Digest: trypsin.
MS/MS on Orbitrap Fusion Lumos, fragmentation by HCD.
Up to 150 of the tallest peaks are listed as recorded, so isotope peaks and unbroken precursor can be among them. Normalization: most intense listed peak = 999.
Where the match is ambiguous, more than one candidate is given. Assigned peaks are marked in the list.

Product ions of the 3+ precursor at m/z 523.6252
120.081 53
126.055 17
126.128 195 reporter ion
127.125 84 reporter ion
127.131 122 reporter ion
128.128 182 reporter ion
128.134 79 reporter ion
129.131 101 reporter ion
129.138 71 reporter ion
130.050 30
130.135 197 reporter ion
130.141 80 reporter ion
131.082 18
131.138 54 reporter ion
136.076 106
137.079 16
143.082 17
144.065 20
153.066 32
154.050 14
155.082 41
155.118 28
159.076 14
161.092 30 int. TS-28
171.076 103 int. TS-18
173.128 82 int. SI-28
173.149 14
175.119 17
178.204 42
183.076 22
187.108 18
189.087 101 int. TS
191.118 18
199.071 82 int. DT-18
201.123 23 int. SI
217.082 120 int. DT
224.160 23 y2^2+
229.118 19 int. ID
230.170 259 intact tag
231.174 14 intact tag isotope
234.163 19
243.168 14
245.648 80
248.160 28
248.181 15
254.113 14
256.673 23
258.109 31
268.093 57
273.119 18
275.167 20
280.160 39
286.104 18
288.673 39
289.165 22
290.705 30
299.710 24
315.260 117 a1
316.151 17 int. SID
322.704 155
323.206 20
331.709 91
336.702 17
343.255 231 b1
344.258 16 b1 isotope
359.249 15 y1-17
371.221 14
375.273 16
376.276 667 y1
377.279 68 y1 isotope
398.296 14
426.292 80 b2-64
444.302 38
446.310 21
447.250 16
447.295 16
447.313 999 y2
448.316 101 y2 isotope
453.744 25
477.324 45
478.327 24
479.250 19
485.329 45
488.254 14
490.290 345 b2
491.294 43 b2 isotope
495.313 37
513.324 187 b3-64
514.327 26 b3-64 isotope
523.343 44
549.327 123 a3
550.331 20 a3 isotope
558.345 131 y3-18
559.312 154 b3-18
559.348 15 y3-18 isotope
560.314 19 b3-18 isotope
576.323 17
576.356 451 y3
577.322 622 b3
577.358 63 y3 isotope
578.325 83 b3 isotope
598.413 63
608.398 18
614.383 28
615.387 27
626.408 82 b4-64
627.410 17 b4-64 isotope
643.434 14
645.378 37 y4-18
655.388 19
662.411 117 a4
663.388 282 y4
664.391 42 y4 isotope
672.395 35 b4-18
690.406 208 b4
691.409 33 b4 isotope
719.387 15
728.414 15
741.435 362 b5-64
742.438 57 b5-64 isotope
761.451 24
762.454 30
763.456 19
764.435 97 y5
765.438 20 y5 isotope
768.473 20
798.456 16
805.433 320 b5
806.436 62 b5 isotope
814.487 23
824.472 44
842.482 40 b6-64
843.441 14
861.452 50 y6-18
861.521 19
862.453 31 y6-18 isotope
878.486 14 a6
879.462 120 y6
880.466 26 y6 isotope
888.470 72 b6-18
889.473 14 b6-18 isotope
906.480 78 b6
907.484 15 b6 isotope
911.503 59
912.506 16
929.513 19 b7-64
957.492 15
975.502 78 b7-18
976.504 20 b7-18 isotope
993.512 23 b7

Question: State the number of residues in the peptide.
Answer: 10 residues long.

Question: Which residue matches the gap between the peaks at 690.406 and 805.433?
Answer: Peak-to-peak difference 115.027; matches aspartate (D), residue mass 115.027.

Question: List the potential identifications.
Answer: [TMT6plex]-IM[Oxidation]SIDTSEAK[TMT6plex] (99%)

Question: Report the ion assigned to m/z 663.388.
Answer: The ion y4 accounts for m/z 663.388: the last 4 residues (SEAK), charge 1+.